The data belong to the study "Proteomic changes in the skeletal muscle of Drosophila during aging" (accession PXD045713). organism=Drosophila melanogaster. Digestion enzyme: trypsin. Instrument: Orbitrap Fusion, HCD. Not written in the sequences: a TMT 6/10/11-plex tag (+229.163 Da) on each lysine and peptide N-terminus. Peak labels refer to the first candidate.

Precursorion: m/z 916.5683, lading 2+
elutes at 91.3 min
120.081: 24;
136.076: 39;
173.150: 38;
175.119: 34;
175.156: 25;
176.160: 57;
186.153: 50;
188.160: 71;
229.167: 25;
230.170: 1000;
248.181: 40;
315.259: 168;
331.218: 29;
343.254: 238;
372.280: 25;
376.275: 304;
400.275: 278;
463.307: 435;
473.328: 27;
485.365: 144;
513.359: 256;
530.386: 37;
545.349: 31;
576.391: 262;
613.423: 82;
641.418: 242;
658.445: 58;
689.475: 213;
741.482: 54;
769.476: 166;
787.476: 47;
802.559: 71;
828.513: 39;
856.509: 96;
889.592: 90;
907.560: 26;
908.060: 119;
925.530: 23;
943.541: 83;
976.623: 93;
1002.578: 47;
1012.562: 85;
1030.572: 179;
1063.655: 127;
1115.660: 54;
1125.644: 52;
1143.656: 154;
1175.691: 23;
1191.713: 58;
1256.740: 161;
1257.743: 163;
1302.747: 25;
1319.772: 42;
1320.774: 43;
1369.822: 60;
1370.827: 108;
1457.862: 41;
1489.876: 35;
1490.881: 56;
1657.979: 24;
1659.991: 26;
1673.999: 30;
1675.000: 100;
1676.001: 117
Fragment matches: [(230.170, "whole tag"), (463.307, "y2"), (376.275, "y1"), (400.275, "b2"), (576.391, "y3"), (513.359, "b3"), (641.418, "b4"), (343.254, "b1"), (689.475, "y4"), (1030.572, "b8"), (315.259, "a1"), (769.476, "b5"), (1257.743, "b10 13C"), (1256.740, "b10"), (1143.656, "b9"), (485.365, "a3"), (1063.655, "y8"), (908.060, "precursor-NH3(2+)"), (856.509, "b6"), (976.623, "y7"), (889.592, "y6"), (1012.562, "b8-H2O"), (943.541, "b7"), (613.423, "a4"), (802.559, "y5"), (1369.822, "b11"), (1191.713, "y9"), (1490.881, "y12 13C"), (741.482, "a5"), (1115.660, "a9"), (1125.644, "b9-H2O"), (1002.578, "a8"), (1320.774, "y10 13C"), (1319.772, "y10"), (828.513, "a6"), (1489.876, "y12"), (907.560, "precursor-H2O(2+)"), (1302.747, "y10-NH3"), (372.280, "a2"), (925.530, "b7-H2O")]
Possible identities: {"LGLQQSSSILISK": "99%"}
Modified residues: only the fixed ones
Matched intensity: 84%
Backbone bonds with an ion: 12 of 12
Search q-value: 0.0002
Source protein: 3',5'-cyclic-AMP phosphodiesterase (dnc, P12252)
Location: 300-312
Species: Drosophila melanogaster
Residues the ladder does not order: none